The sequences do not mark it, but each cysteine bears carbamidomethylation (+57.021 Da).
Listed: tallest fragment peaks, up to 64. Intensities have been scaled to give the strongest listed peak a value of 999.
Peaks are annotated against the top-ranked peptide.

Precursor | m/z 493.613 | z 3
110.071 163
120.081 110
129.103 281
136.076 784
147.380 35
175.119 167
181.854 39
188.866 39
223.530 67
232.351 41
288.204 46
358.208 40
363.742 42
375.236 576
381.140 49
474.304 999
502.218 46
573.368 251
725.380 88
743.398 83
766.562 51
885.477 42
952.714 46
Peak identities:
- 175.12: y1 +R
- 288.20: y2 +I
- 375.24: y3 +S
- 474.30: y4 +V
- 573.37: y5 +V
- 743.40: b7
- 358.21: y3-NH3
- 725.38: b7-H2O
- 136.08: Imm-Y
Interpretation: LKEDIGSYVVSIR 0.98
Modifications: none | Elemental formula: C66H111N17O21 | Protein: Putative phosphoesterase, DHHA1 (NVIE_010490, A0A060HIY7) | Location: 334-346 | Measured neutral mass: 1477.817 Da | Residues whose order the peaks leave open: L1-S7

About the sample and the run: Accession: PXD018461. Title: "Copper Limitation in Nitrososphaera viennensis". The material is from Nitrososphaera viennensis EN76. The sample: strain: EN76; material: cells; treatment: copper limitation (TETA chelator); time: 13 days; extract: TRIzol protein extract. Enzyme: trypsin. The peptides were measured on Q Exactive Plus. The peak lists were processed by MaxQuant, which moves fragments of known charge to their 1+ m/z.